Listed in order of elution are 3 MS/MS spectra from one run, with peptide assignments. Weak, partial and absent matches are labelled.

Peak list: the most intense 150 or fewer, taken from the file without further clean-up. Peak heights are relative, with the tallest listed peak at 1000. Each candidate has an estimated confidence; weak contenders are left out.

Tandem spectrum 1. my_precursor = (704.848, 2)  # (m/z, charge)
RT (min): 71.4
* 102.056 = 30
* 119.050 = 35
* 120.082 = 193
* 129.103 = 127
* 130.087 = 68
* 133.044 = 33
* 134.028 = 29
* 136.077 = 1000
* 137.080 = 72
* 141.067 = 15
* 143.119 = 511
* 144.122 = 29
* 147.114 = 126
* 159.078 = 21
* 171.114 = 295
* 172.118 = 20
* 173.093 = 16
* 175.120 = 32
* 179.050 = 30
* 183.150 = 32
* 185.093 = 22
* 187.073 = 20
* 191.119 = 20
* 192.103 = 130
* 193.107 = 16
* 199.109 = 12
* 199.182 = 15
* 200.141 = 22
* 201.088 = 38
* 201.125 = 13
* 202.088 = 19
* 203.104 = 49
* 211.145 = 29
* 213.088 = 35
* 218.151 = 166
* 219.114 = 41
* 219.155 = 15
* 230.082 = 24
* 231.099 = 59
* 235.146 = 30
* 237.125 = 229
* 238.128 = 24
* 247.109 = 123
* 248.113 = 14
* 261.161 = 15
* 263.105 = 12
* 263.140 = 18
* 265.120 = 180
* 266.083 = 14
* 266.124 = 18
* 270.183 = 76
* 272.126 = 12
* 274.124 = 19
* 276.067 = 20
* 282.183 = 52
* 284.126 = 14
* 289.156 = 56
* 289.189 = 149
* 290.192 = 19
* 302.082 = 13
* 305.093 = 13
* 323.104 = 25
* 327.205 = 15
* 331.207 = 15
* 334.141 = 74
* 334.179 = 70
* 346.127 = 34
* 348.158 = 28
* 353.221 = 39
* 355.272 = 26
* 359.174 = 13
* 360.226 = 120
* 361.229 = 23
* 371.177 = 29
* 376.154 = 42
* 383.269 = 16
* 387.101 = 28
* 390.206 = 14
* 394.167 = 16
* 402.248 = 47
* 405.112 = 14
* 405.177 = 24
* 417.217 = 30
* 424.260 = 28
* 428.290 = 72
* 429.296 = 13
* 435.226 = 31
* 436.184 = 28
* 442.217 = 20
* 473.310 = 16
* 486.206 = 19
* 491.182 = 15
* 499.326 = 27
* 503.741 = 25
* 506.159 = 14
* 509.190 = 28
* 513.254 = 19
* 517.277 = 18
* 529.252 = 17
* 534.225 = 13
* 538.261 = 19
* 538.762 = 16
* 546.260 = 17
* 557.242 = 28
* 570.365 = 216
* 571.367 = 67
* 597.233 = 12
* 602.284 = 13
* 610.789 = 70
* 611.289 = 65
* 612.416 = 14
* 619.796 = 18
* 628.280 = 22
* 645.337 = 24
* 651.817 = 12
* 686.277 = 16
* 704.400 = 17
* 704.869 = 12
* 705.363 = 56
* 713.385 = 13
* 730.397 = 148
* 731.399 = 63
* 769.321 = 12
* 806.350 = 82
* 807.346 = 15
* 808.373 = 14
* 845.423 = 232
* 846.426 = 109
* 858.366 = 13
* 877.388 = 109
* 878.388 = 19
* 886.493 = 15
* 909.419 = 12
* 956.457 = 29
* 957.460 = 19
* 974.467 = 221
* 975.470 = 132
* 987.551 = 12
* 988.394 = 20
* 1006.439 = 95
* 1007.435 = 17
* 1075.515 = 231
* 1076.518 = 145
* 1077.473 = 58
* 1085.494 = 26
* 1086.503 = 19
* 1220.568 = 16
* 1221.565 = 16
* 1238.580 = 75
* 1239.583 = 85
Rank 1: AVYTQ(+0.98)DC(+57.02)PLAAAK (99%)
PTMs: deamidation on Q5 and carbamidomethylation on C7; Share of listed intensity explained: 73%; Protein: Alanine--tRNA ligase, cytoplasmic (AARS1, P49588); Residues: 665-677; Neutral mass: 1407.681 Da
Annotation: {"136.077": "imm. Y", "143.119": "a2", "171.114": "b2", "845.423": "y8", "1075.515": "y10", "237.125": "YT-CO internal", "974.467": "y9", "570.365": "y6", "265.120": "YT internal", "218.151": "y2", "289.189": "y3", "730.397": "y7", "1076.518": "y10 isotope", "975.470": "y9 isotope", "129.103": "y1-H2O", "147.114": "y1", "247.109": "YT-H2O internal", "360.226": "y4", "846.426": "y8 isotope", "1239.583": "y11 isotope", "1238.580": "y11", "137.080": "imm. Y isotope", "610.789": "y11-H2O++", "334.179": "b3", "130.087": "y1-NH3", "571.367": "y6 isotope", "611.289": "y11-H2O++ isotope", "731.399": "y7 isotope", "231.099": "TQ(+0.98) internal", "282.183": "PLA internal", "203.104": "TQ(+0.98)-CO internal", "376.154": "YTQ(+0.98)-H2O internal", "353.221": "PLAA internal", "213.088": "TQ(+0.98)-H2O internal", "346.127": "TQ(+0.98)D internal", "133.044": "imm. C(cam)", "183.150": "PL-CO internal", "435.226": "b4", "417.217": "b4-H2O", "235.146": "VY-CO internal", "211.145": "PL internal", "371.177": "C(+57.02)PL internal", "956.457": "y9-H2O", "144.122": "a2 isotope", "509.190": "YTQ(+0.98)D internal", "424.260": "PLAAA internal", "238.128": "YT-CO internal isotope", "361.229": "y4 isotope", "200.141": "y2-H2O", "442.217": "C(+57.02)PLA internal", "172.118": "b2 isotope", "276.067": "DC(+57.02) internal", "538.261": "y10++", "290.192": "y3 isotope", "957.460": "y9-H2O isotope", "486.206": "DC(+57.02)PL internal", "263.140": "VY internal", "619.796": "y11++", "266.124": "YT internal isotope", "546.260": "b5-H2O", "529.252": "y10-H2O++", "394.167": "YTQ(+0.98) internal", "473.310": "y5", "1220.568": "y11-H2O", "1221.565": "y11-H2O isotope", "538.762": "y10++ isotope", "219.155": "y2 isotope", "327.205": "LAAA internal", "405.112": "Q(+0.98)DC(+57.02) internal", "506.159": "TQ(+0.98)DC(+57.02) internal", "248.113": "YT-H2O internal isotope", "201.125": "y2-NH3"}

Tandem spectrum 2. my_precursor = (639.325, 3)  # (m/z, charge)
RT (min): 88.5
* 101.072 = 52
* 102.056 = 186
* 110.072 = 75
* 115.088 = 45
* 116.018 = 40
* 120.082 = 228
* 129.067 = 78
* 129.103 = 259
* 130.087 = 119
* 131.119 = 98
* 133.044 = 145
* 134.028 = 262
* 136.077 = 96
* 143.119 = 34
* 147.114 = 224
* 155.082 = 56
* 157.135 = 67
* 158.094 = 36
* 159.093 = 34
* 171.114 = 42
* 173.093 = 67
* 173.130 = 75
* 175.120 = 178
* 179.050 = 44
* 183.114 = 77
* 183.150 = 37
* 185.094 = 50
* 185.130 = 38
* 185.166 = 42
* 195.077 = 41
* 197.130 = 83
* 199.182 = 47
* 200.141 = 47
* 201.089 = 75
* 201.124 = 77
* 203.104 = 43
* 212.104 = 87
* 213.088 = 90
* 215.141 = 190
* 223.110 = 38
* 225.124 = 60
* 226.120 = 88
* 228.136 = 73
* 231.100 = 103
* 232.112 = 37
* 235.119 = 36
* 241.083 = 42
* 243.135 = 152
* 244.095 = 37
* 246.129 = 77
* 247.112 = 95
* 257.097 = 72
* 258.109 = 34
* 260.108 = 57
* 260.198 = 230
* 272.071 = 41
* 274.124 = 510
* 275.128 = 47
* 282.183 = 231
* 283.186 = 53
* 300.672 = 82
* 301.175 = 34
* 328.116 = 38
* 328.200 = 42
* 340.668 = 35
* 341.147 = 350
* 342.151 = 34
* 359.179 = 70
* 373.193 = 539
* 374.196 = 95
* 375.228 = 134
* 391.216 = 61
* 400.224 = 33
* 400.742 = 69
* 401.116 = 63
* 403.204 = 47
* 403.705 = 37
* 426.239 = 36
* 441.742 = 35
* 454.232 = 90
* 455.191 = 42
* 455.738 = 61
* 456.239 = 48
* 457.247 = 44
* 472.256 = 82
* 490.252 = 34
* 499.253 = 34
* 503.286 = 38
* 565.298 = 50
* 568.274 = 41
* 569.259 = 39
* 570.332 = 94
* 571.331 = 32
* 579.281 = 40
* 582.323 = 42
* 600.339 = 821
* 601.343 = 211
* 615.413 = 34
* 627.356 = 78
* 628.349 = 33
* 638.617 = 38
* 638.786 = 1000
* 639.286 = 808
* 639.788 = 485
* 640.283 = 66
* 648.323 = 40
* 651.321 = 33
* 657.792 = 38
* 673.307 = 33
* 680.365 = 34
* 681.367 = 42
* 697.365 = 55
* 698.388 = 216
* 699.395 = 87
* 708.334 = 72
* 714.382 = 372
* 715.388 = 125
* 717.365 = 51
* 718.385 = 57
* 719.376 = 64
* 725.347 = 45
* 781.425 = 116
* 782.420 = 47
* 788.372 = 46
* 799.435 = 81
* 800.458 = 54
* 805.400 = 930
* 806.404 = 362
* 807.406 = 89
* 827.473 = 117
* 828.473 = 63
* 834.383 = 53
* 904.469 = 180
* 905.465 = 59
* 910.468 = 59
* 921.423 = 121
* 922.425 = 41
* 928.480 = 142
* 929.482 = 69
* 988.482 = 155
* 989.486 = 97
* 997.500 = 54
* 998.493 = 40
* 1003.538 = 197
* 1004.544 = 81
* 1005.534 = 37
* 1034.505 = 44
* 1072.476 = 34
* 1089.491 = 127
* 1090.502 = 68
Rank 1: KAQELGATEC(+57.02)LN(+0.98)PQDLK (80%); else KAQELGATEC(+57.02)LNPQDLK with an M+1 precursor (20%)
The 1 Da shift has two readings: isotope or deamidation.
Protein: Alcohol dehydrogenase 6 (ADH6, P28332); Residues: 232-248; Neutral mass: 1914.953 Da
Annotation (best match): {"600.339": "y5", "341.147": "N(+0.98)PQ internal", "129.103": "y1-H2O", "260.198": "y2", "147.114": "y1", "698.388": "b7", "601.343": "y5 isotope", "102.056": "imm. E", "988.482": "y8", "133.044": "imm. C(cam)", "928.480": "b9", "375.228": "y3", "130.087": "y1-NH3", "781.425": "b8-H2O", "989.486": "y8 isotope", "570.332": "b5", "454.232": "LN(+0.98)PQ internal", "699.395": "b7 isotope", "300.672": "y5++", "799.435": "b8", "627.356": "b6", "183.114": "b2-NH3", "929.482": "b9 isotope", "455.738": "b9-H2O++", "391.216": "b8-H2O++", "910.468": "b9-H2O", "101.072": "imm. Q", "456.239": "b9-H2O++ isotope", "200.141": "b2", "328.200": "b3", "582.323": "y5-H2O", "681.367": "b7-NH3", "503.286": "y4", "342.151": "N(+0.98)PQ internal isotope", "301.175": "y5++ isotope", "400.224": "b8++", "571.331": "b5 isotope"}

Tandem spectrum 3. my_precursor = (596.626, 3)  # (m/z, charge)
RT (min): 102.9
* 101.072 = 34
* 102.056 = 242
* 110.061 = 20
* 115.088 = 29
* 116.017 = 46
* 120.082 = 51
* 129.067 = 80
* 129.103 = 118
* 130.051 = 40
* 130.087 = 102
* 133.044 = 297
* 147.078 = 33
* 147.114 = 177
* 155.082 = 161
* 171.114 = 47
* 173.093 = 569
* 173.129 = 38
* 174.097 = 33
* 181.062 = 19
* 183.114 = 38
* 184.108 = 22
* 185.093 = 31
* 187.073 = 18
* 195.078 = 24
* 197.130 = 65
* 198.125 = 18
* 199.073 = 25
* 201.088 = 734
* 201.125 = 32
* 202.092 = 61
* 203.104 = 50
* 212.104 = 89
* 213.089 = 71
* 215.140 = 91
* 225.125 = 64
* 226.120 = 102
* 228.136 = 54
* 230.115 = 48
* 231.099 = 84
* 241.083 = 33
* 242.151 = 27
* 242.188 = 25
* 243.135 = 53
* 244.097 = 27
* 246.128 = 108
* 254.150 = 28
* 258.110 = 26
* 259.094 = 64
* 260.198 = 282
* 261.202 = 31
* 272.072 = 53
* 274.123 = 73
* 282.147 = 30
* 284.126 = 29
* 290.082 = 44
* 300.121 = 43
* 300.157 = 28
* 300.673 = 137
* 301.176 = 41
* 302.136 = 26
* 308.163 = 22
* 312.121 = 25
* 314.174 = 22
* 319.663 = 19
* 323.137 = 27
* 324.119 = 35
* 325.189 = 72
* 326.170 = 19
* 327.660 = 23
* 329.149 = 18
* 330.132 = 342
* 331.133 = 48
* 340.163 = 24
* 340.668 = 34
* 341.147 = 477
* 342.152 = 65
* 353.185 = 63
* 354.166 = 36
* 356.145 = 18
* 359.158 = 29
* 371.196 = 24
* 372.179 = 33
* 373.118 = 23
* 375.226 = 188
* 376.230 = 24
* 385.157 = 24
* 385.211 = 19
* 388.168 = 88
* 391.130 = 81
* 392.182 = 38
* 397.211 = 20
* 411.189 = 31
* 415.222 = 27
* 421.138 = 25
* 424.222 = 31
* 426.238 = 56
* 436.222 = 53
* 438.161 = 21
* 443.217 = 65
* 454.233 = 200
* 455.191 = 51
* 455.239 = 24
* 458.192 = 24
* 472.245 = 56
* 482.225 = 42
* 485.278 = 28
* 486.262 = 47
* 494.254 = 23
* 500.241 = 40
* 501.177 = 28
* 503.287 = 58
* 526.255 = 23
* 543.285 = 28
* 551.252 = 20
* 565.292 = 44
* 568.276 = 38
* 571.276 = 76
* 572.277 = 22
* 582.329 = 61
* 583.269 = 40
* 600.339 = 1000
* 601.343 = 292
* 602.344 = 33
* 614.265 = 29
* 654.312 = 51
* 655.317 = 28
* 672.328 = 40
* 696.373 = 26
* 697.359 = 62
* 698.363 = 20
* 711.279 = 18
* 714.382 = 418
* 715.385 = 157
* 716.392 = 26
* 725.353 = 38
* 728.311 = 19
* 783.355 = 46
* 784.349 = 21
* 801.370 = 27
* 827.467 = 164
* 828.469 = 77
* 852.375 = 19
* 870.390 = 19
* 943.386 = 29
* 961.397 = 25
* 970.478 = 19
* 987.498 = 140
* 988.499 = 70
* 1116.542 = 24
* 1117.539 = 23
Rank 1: AQ(+0.98)ELGATEC(+57.02)LNPQDLK (99%)
PTMs: deamidation on Q2 and carbamidomethylation on C9; Share of listed intensity explained: 84%; Protein: Alcohol dehydrogenase 6 (ADH6, P28332); Residues: 233-248; Neutral mass: 1786.856 Da
Annotation: {"600.339": "y5", "201.088": "b2", "173.093": "a2", "341.147": "PQD internal", "714.382": "y6", "330.132": "b3", "133.044": "imm. C(cam)", "601.343": "y5 isotope", "260.198": "y2", "102.056": "imm. E", "454.233": "PQDL internal", "375.226": "y3", "147.114": "y1", "827.467": "y7", "715.385": "y6 isotope", "987.498": "y8", "300.673": "y5++", "129.103": "y1-H2O", "246.128": "C(+57.02)L-CO internal", "226.120": "PQ internal", "130.087": "y1-NH3", "215.140": "EL-CO internal", "212.104": "NP internal", "388.168": "C(+57.02)LN internal", "231.099": "TE internal", "391.130": "TEC(+57.02) internal", "129.067": "GA internal", "828.469": "y7 isotope", "571.276": "b6", "274.123": "C(+57.02)L internal", "325.189": "LNP internal", "213.089": "TE-H2O internal", "988.499": "y8 isotope", "342.152": "PQD internal isotope", "443.217": "b4", "225.125": "EL-H2O internal", "259.094": "Q(+0.98)E internal", "697.359": "y6-NH3", "202.092": "b2 isotope", "582.329": "y5-H2O", "503.287": "y4", "472.245": "a5", "228.136": "LN internal", "272.072": "EC(+57.02)-H2O internal", "243.135": "EL internal", "455.191": "NPQD internal", "654.312": "b7-H2O", "203.104": "TE-CO internal", "331.133": "b3 isotope", "230.115": "GAT internal", "486.262": "y4-NH3", "171.114": "LG internal", "783.355": "b8-H2O", "290.082": "EC(+57.02) internal", "482.225": "b5-H2O", "301.176": "y5++ isotope", "672.328": "b7", "500.241": "b5", "354.166": "Q(+0.98)EL-H2O internal", "101.072": "imm. Q", "372.179": "Q(+0.98)EL internal", "602.344": "y5 2nd isotope", "241.083": "Q(+0.98)E-H2O internal", "174.097": "a2 isotope", "261.202": "y2 isotope", "282.147": "ELG-H2O internal", "943.386": "b9-H2O", "359.158": "GATE internal", "655.317": "b7-H2O isotope", "300.157": "ELG internal", "485.278": "y4-H2O", "801.370": "b8", "415.222": "a4", "242.151": "LGA internal", "716.392": "y6 2nd isotope", "696.373": "y6-H2O", "302.136": "a3", "312.121": "b3-H2O", "242.188": "y2-H2O", "961.397": "b9", "371.196": "ELGA internal", "340.163": "NPQ internal", "376.230": "y3 isotope", "1116.542": "y9", "455.239": "PQDL internal isotope", "1117.539": "y9 isotope", "373.118": "TEC(+57.02)-H2O internal", "494.254": "y8++", "572.277": "b6 isotope", "184.108": "NP-CO internal", "698.363": "y6-NH3 isotope", "970.478": "y8-NH3", "198.125": "PQ-CO internal"}

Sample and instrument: The sample under study is from Homo sapiens. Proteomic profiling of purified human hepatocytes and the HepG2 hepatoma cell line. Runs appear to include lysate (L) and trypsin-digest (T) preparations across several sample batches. Proteins analysed by LC-MS/MS on a Q Exactive. Experimental condition: method: Q Exactive, LC-MS/MS. Digestion protease: trypsin. The method of fragmentation was HCD.